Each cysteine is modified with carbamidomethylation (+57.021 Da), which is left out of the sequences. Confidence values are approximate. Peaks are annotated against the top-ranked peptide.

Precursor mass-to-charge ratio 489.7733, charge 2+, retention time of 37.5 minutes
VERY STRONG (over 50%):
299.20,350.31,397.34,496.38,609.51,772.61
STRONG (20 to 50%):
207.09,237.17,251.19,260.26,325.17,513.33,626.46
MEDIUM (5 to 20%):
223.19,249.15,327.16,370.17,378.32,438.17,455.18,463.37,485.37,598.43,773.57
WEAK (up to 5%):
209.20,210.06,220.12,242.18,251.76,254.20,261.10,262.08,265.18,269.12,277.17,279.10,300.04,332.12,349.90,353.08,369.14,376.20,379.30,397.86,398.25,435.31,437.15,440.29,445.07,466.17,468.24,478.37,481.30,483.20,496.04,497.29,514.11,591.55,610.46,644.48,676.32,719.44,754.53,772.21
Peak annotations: {"b(1)": 207.09, "y(2)": 260.26, "b(2)": 370.17, "y(3)": 397.34, "y(4)-18": 478.37, "b(3)": 483.20, "y(4)": 496.38, "y(4) isotope": 497.29, "y(5)": 609.51, "y(5) isotope": 610.46, "b(5)": 719.44, "y(6)-18": 754.53, "y(6)": 772.61, "y(6) isotope": 773.57}
Match: [Carbamyl]-YYIVHLK - 0.40; else other - 0.60
Measured neutral mass: 977.532 Da

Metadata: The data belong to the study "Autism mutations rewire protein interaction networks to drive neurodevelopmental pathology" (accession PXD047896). The analysed material came from Homo sapiens. Sample conditions: method: Orbitrap Fusion Lumos, label-free. Peptides were generated by digestion with trypsin. The data were collected using HCD fragmentation. Low-resolution MS/MS; allow 0.5 m/z on fragment masses.